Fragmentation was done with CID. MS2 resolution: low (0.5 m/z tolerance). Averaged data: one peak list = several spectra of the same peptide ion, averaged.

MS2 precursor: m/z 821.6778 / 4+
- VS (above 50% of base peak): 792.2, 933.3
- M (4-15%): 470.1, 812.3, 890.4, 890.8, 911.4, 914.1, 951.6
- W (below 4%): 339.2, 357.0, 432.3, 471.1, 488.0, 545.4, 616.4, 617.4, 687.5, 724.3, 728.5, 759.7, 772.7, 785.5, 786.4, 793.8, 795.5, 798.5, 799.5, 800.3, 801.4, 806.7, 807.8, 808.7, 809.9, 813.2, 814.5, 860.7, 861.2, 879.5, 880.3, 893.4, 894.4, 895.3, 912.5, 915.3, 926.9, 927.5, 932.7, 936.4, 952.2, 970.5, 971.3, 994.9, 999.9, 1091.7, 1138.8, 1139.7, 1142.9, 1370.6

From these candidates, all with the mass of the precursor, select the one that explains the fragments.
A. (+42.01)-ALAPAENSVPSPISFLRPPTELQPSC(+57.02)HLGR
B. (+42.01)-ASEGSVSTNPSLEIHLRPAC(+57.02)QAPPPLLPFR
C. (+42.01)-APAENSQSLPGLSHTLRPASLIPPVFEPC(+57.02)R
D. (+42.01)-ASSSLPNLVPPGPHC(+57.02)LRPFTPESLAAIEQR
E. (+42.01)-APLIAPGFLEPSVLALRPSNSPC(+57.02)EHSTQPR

D, namely (+42.01)-ASSSLPNLVPPGPHC(+57.02)LRPFTPESLAAIEQR. Count the b and y ions that match: 2 for A, 6 for B, 6 for C, 22 for D and 4 for E.

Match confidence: 99%
Peaks accounted for: y25+++ = 933.3 | y21+++ = 792.2 | b9 = 911.4 | b5-H2O = 470.1 | b27+++ = 951.6 | b8 = 812.3 | y5 = 616.4 | b9 M+1 = 912.5 | y4 = 545.4 | b4-H2O = 357.0 | b5 = 488.0 | y6 = 687.5 | b5-H2O M+1 = 471.1 | y5 M+1 = 617.4